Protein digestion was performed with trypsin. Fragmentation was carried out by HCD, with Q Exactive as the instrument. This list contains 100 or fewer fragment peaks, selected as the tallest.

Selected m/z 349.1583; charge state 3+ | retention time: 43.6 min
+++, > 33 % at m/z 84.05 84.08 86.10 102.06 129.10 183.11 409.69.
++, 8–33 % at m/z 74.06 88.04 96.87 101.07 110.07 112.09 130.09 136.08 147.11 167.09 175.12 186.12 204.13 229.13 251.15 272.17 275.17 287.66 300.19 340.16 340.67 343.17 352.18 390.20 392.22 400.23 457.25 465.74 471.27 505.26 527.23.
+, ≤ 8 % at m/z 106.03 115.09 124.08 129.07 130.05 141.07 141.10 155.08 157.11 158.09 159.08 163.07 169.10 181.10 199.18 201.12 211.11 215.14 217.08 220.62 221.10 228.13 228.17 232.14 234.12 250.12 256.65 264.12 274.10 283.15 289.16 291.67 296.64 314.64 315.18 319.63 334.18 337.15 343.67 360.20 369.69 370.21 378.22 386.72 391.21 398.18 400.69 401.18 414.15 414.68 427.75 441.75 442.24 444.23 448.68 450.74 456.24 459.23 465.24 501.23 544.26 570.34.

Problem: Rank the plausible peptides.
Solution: LHM(ox)EEDAGK
Estimated confidence: 99%

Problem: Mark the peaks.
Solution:
  147.11 y(1)
  74.06 y(1)++
  204.13 y(2)
  275.17 y(3)
  390.20 y(4)
  251.15 b(2)
  398.18 b(3)
  527.23 b(4)
  264.12 b(4)++
  129.10 y(1)-H2O
  130.09 y(1)-NH3
  186.12 y(2)-H2O
  501.23 y(5)-H2O
  334.18 b(3)-CH4SO
  319.63 b(5)-H2O++
  414.15 HM(ox)E internal
  84.05 E-H2O immonium
  84.08 K-NH3 immonium
  86.10 L/I immonium
  88.04 D immonium
  102.06 E immonium
  110.07 H immonium

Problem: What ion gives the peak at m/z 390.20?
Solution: Identity of m/z 390.20: y(4) - the last 4 residues (DAGK), charge 1+.

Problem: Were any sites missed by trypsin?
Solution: No missed sites.

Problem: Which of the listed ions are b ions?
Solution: b2, b3 and b4.

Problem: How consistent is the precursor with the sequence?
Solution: The theoretical value, m/z 349.1588, yields a relative error of -1.5 ppm.